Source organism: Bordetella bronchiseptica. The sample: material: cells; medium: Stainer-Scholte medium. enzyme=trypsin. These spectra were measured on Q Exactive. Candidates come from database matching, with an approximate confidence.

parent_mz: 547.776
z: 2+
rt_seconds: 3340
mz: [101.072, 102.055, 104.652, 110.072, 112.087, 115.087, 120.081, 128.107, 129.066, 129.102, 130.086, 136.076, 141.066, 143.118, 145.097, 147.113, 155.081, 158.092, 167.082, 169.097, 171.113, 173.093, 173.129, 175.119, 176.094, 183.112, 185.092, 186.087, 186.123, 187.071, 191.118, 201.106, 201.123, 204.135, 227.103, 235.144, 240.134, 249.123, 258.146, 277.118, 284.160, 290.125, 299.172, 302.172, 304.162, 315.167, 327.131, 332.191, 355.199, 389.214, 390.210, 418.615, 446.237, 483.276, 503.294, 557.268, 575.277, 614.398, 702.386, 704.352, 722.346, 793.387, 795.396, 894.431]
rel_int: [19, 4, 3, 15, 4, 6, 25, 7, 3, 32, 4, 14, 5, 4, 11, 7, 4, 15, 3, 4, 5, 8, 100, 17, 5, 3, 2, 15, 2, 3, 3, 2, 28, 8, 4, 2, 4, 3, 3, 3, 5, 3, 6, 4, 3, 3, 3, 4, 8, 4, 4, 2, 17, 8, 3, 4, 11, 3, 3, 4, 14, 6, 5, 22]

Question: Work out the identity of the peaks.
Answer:
y1: 147.113
y2: 204.135
y3: 332.191
y4: 389.214
y5: 446.237
y6: 575.277
y7: 722.346
y8: 793.387
y9: 894.431
b2: 201.123
b3: 302.172
y1-H2O: 129.102
y1-NH3: 130.086
y2-H2O: 186.123
y3-NH3: 315.167
y6-H2O: 557.268
b2-H2O: 183.112
b3-H2O: 284.160
b4-H2O: 355.199
a2: 173.129
int(TA-CO): 145.097
int(TA-H2O): 155.081
int(GQ-CO): 158.092
int(TA): 173.093
int(GQ): 186.087
int(EG): 187.071
int(FE-CO): 249.123
int(FE): 277.118
Imm-Q: 101.072
Imm-E: 102.055
Imm-F: 120.081

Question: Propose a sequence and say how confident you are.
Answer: TVTAFEGGQGK (confidence 99%)

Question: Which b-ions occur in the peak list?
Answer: b2 and b3.

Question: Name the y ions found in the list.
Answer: y1, y2, y3, y4, y5, y6, y7, y8 and y9.